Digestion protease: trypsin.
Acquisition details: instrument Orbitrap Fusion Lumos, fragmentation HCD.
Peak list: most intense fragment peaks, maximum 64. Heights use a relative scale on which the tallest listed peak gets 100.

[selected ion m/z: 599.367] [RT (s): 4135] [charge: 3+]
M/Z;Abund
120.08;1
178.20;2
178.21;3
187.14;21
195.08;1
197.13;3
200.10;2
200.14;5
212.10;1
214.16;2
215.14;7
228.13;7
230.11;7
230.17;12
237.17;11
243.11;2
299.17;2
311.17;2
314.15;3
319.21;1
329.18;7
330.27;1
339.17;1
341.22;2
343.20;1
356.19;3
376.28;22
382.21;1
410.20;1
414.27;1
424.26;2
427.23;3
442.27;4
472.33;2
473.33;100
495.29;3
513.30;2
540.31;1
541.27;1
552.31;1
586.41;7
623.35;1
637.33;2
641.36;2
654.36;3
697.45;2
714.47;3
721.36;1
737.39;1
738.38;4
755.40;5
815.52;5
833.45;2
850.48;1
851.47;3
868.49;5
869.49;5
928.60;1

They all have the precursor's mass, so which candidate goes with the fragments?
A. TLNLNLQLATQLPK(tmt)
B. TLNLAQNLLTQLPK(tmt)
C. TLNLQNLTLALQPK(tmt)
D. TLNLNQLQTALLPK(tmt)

Result: B, TLNLAQNLLTQLPK(tmt). The counts of b and y ions that match are 9 for A, 14 for B, 7 for C and 7 for D.

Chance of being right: 0.99
Labelled peaks: 376.28 = y1+, 473.33 = y2+, 237.17 = y2++, 586.41 = y3+, 714.47 = y4+, 815.52 = y5+, 928.60 = y6+, 215.14 = b2+, 329.18 = b3+, 442.27 = b4+, 513.30 = b5+, 641.36 = b6+, 755.40 = b7+, 868.49 = b8+, 697.45 = y4-NH3+, 197.13 = b2-H2O+, 311.17 = b3-H2O+, 424.26 = b4-H2O+, 495.29 = b5-H2O+, 623.35 = b6-H2O+, 737.39 = b7-H2O+, 738.38 = b7-NH3+, 850.48 = b8-H2O+, 851.47 = b8-NH3+, 187.14 = a2+, 414.27 = a4+, 200.10 = int. AQ, 200.14 = int. LN-CO, 212.10 = int. TQ-H2O, 228.13 = int. LN, 230.11 = int. TQ, 243.11 = int. QN, 299.17 = int. NLA, 314.15 = int. AQN, 341.22 = int. LNL, 343.20 = int. LTQ, 356.19 = int. QNL, 427.23 = int. NLAQ, 230.17 = cleaved tag, 869.49 = b8+ 13C